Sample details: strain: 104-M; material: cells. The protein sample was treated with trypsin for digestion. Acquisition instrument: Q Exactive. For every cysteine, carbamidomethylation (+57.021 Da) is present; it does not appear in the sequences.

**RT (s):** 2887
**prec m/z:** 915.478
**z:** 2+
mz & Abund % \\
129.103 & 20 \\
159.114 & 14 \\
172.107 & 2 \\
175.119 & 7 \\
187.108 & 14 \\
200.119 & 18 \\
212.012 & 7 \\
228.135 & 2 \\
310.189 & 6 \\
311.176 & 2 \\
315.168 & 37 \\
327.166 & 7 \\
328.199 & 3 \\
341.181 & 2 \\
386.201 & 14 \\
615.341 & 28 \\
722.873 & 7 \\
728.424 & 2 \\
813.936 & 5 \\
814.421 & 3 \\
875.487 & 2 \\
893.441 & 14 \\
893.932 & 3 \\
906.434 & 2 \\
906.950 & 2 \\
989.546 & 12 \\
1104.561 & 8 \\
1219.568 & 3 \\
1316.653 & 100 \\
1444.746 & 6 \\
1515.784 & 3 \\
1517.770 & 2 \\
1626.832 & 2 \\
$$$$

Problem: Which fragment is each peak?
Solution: {"y1 +R": 175.12, "y5": 615.34, "y6 +I": 728.42, "y7 +F": 875.49, "y8 +N": 989.55, "y9 +D": 1104.56, "y11 +PD": 1316.65, "y12 +K": 1444.75, "y12^2": 722.87, "y13 +A": 1515.78, "b2 +SV": 187.11, "b3 +Q": 315.17, "b4 +A": 386.20, "y14-17": 1626.83, "a2": 159.11, "p-17^2": 906.95, "internal VQ": 228.14, "internal QAK": 328.20, "internal KPD": 341.18}

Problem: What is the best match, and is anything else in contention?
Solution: SVQAKPDDNFIPTLER [99%]